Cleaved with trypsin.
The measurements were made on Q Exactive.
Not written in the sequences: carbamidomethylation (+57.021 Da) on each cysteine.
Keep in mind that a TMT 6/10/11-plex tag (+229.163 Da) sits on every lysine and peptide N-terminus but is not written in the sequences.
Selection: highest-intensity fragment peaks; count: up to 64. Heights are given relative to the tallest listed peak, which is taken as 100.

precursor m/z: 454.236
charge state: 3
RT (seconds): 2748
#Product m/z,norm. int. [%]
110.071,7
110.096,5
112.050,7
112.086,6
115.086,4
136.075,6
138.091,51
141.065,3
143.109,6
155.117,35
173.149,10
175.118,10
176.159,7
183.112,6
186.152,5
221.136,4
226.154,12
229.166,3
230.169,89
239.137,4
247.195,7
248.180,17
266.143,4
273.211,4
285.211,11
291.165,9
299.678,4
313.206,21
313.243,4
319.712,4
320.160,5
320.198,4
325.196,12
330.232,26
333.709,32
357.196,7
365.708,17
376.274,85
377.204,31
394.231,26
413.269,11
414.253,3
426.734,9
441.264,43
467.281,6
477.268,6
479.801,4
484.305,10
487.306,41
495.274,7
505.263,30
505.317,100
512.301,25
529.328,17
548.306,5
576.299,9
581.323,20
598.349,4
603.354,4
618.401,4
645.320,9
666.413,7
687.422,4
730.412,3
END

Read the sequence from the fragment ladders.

Precursor m/z 454.236 at 3+ works out to 1359.686 Da neutral mass.

y ladder from the C-terminus, baseline water + proton = 19.018:
y1 376.274: +357.256 = K(+229.16)
y2 505.317: +129.043 = E
y3 618.401: +113.084 = L/I
Taking the last y ion from MH+ leaves 742.29 = an unassigned stretch

The b ladder begins at 1.007 (a proton) and is read from the N-terminus:
b1 377.204: +376.197 = M(+15.99) with the terminal +229.16
b2 505.263: +128.059 = Q
b3 576.299: +71.036 = A

Joining the ladders at b 576.299 and y 618.401: 167.00 = S(+79.97)

The peptide comes out as M(ox)QAS(ph)IEK, calculated mass 1359.687 Da. Note that the steps do not separate L from I.

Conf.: 99%
Fragment annotation: [(376.274, "y1"), (505.317, "y2"), (618.401, "y3"), (377.204, "b1"), (505.263, "b2"), (576.299, "b3"), (487.306, "y2-H2O"), (687.422, "y4-H3PO4"), (441.264, "b2-CH4SO"), (512.301, "b3-CH4SO"), (645.320, "b4-H3PO4"), (477.268, "a2"), (548.306, "a3"), (230.169, "intact tag")]